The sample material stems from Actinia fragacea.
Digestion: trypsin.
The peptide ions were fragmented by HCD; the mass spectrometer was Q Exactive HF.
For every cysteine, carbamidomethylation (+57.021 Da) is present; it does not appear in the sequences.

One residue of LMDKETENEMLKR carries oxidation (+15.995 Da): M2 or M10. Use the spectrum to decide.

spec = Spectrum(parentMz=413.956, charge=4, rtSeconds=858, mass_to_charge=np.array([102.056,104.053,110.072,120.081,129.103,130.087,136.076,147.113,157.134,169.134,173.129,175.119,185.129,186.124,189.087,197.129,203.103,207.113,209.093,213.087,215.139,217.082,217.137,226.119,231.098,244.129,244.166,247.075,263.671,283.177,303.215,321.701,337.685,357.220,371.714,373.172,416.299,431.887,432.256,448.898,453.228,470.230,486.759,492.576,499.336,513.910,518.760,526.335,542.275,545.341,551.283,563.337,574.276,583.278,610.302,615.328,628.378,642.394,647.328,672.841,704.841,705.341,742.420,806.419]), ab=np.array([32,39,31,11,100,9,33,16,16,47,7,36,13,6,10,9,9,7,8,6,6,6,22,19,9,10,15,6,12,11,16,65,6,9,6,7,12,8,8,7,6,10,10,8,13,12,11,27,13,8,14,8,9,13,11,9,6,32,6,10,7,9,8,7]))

The assignment to M10 agrees with y11+++ at 470.230, y8++ at 518.760 and y9++ at 583.278, while the assignment to M2 does not. The site is M10, that is, LMDKETENEM(+15.99)LKR.

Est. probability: 0.99
Peaks accounted for: 175.119 -> y1, 303.215 -> y2, 416.299 -> y3, 563.337 -> y4, 806.419 -> y6, 518.760 -> y8++, 583.278 -> y9++, 647.328 -> y10++, 431.887 -> y10+++, 704.841 -> y11++, 470.230 -> y11+++, 513.910 -> y12+++, 499.336 -> y4-CH4SO, 628.378 -> y5-CH4SO, 337.685 -> y5-H2O++, 742.420 -> y6-CH4SO, 486.759 -> y8-CH4SO++, 551.283 -> y9-CH4SO++, 574.276 -> y9-H2O++, 615.328 -> y10-CH4SO++, 672.841 -> y11-CH4SO++, 217.137 -> a2, 373.172 -> DKE internal, 102.056 -> imm E, 104.053 -> imm M, 705.341 -> y11++ iso1